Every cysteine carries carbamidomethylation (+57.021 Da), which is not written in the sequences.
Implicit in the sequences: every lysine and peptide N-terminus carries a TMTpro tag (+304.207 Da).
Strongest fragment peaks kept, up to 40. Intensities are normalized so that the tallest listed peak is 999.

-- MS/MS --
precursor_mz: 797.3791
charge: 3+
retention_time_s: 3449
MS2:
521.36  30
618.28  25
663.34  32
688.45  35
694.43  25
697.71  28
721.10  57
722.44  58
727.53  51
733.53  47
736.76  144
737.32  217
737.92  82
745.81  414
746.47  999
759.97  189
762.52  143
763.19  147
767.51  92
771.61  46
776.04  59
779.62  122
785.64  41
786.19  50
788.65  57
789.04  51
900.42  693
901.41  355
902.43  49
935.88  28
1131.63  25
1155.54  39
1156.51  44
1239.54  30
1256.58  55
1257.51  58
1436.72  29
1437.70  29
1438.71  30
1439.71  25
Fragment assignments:
521.36,b(2)
736.76,y(13)-H2O++
745.81,y(13)++
767.51,b(4)-H2O
900.42,b(5)
901.41,b(5) 13C
1155.54,y(10)
1239.54,y(11)-NH3
1256.58,y(11)
Peptide matches:
- TDYTDPHTGTTATWEYAR (confidence 0.90)
Modified residues: only the fixed ones; Calculated monoisotopic mass: 2389.1147 Da; Mass error: +0.3 ppm; Bond coverage: 4 of 17; Taxon: Streptomyces formicae; Measured neutral mass: 2389.115 Da; Residues whose order the peaks leave open: T1-D2, Y3-D5, P6-H7, G9-R18

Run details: The material is from Streptomyces formicae. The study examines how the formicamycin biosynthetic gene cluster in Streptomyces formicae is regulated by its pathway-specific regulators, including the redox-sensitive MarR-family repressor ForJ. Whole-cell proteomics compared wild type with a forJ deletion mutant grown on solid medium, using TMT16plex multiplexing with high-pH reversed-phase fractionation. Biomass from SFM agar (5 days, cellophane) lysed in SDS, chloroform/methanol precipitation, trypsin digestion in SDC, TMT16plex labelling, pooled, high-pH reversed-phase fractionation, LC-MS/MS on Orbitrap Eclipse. Sample conditions: material: whole-cell biomass; medium: SFM agar; time: 5 days growth. Digestion of the proteins employed trypsin. Fragmentation by CID; spectra measured on Orbitrap Eclipse. Expect fragment mass errors of up to 0.5 m/z.